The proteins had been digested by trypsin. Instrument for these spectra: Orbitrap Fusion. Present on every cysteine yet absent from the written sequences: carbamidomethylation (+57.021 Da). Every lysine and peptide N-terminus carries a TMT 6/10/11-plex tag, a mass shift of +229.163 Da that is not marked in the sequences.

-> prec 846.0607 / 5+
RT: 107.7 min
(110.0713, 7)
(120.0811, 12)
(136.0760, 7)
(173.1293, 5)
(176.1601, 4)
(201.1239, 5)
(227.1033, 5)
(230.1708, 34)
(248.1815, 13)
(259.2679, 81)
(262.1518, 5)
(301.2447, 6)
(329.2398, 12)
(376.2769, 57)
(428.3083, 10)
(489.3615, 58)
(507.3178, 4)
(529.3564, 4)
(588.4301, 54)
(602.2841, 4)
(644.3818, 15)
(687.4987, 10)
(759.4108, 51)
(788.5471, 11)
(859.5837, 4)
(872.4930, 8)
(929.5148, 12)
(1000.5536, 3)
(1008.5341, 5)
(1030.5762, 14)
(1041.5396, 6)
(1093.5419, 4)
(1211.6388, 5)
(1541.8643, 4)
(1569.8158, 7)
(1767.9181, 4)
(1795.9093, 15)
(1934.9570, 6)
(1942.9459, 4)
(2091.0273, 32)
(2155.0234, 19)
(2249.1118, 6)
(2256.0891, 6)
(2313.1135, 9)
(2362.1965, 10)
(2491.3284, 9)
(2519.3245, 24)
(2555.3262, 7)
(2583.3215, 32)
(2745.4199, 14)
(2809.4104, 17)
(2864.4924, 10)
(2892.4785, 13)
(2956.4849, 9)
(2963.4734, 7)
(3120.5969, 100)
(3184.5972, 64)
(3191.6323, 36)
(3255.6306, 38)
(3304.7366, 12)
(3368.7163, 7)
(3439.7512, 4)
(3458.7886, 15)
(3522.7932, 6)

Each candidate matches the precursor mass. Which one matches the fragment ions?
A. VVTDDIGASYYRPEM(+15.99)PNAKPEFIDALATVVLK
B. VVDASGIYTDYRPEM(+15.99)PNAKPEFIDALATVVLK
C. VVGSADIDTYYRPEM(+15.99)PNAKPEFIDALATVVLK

Answer A: VVTDDIGASYYRPEM(+15.99)PNAKPEFIDALATVVLK. How many b and y ions match? 17 for A, 11 for B and 11 for C.

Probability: 90%
Explained peaks: {"489.3615": "y2", "376.2769": "y1", "588.4301": "y3", "759.4108": "b5", "230.1708": "whole tag", "644.3818": "b4", "1795.9093": "b14", "120.0811": "imm. F", "929.5148": "b7", "329.2398": "b1", "788.5471": "y5", "687.4987": "y4", "428.3083": "b2", "872.4930": "b6", "1569.8158": "b12", "136.0760": "imm. Y", "3522.7932": "b28-NH3", "301.2447": "a1", "859.5837": "y6", "1942.9459": "b15", "602.2841": "internal PEFID", "1767.9181": "a14", "529.3564": "b3", "1000.5536": "b8"}